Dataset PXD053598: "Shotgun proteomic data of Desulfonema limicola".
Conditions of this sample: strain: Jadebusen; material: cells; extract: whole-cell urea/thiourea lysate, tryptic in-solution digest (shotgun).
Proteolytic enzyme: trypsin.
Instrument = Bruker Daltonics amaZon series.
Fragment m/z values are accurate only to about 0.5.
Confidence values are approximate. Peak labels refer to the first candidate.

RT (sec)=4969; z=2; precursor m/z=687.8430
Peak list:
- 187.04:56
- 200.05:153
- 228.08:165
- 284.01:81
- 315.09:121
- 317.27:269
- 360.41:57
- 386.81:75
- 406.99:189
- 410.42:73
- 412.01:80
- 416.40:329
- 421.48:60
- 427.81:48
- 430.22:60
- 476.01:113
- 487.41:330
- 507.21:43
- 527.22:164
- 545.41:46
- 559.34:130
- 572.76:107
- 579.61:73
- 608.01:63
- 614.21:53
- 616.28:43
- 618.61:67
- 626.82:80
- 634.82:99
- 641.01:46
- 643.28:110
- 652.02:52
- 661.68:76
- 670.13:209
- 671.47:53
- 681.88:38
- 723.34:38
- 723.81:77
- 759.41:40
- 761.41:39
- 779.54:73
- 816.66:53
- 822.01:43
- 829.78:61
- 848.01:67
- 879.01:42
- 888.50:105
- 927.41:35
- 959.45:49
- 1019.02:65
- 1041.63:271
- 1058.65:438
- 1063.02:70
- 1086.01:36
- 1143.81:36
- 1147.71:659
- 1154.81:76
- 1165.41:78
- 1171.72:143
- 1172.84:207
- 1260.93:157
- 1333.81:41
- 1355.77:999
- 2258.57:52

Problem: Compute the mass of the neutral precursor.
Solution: From (m/z − 1.00728) × 2 we get 1373.671 Da.

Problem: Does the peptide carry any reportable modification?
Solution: No, nothing to report.

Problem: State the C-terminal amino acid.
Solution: That is lysine (K).

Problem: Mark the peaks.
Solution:
317.27  y3+
416.40  y4+
487.41  y5+
616.28  y6+
816.66  y8+
1147.71  y11+
1260.93  y12+
228.08  b2+
315.09  b3+
430.22  b4+
559.34  b5+
759.41  b7+
888.50  b8+
959.45  b9+
1058.65  b10+
1171.72  b11+
927.41  y9-H2O+
671.47  b6-NH3+
1041.63  b10-NH3+
1154.81  b11-NH3+
200.05  a2+

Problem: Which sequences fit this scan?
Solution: NLSDEEAEAVIGK
Confidence in the match: 99%
Runners-up: none